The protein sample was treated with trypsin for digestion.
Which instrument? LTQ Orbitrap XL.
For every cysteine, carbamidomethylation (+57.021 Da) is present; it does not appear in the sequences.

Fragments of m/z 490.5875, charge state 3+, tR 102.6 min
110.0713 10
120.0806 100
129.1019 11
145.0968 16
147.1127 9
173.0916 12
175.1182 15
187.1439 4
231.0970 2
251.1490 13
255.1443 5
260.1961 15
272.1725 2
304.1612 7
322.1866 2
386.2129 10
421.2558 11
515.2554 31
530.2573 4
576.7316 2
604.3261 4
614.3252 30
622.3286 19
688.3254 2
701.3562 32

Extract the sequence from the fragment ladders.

With m/z 490.5875 and charge 3+, the precursor has a neutral mass of 1468.741 Da.

y series | from C-terminus | start H2O + H+ (19.018):
y1 175.1182: +156.1004 = R
y2 272.1725: +97.0543 = P
y3 386.2129: +114.0404 = N
y4 515.2554: +129.0425 = E
y5 614.3252: +99.0698 = V
y6 701.3562: +87.0310 = S
Gap between the last y ion and the whole peptide (MH+): 768.39 = residues not identified by this step

Series: b; read from: N-terminus; start: a proton (1.007):
b2 251.1490: +250.1417 = a gap that could be H + L/I
b3 322.1866: +71.0376 = A
b4 421.2558: +99.0692 = V
b6 622.3286: +201.0728 = a gap that could be N + S

Given the precursor mass, the b ion at 622.3286 and the y ion at 701.3562 break bonds that are 147.07 apart: F

Combined: <gap 250.1417>AV<gap 201.0728>FSVENPR. These steps give only the mass of each gap.

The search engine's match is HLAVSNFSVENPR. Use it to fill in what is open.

HL accounts for the 250.1417 gap (calc. 250.143).
SN accounts for the 201.0728 gap (calc. 201.075).
Calculated mass 1468.742 Da; observed 1468.741 Da.

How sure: 99%
Annotated peaks: 120.0806 is imm(F), 701.3562 is y6, 515.2554 is y4, 614.3252 is y5, 622.3286 is b6, 175.1182 is y1, 251.1490 is b2, 421.2558 is b4, 110.0713 is imm(H), 386.2129 is y3, 255.1443 is y2-17, 322.1866 is b3, 272.1725 is y2